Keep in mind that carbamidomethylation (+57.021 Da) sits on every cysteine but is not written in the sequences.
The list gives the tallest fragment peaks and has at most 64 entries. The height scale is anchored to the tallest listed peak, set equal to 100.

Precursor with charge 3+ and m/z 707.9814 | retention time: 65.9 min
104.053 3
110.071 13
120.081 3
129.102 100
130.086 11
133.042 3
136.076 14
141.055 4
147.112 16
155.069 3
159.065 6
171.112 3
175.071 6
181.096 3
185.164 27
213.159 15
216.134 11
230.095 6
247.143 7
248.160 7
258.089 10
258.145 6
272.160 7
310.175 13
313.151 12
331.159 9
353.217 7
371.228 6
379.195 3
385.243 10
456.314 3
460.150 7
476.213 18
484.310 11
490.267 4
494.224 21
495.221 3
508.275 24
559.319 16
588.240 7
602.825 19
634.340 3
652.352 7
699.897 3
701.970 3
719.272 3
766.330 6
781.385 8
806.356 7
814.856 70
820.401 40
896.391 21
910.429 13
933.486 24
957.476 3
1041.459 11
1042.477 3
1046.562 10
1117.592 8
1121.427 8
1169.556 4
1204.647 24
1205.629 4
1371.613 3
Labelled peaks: 147.112 -> y1; 310.175 -> y2; 508.275 -> y4; 781.385 -> y6; 910.429 -> y7; 1041.459 -> y8; 1169.556 -> y9; 1371.613 -> y11; 766.330 -> y12^2; 814.856 -> y13^2; 896.391 -> y14^2; 331.159 -> b3; 494.224 -> b4; 129.102 -> y1-18; 130.086 -> y1-17; 490.267 -> y4-18; 806.356 -> y13-17^2; 313.151 -> b3-18; 476.213 -> b4-18; 175.071 -> a2; 701.970 -> p-18^3; 379.195 -> int(SKY); 460.150 -> int(PCSD); 588.240 -> int(PCSDK); 104.053 -> M immonium; 133.042 -> C(cam) immonium; 136.076 -> Y immonium
Interpretation: DSKYPCSDKMECLPTYK (confidence 0.99)
Bonds covered: 11 of 16
Protein: Stabilizer of axonemal microtubules 1 (SAXO1, Q8IYX7)
Residues: 124-140
Species: Homo sapiens
Observed mass: 2120.922 Da

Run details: The sample originates from Homo sapiens. The sample: material: ejaculated spermatozoa. Peptides were generated by digestion with trypsin. Fragmentation method: HCD.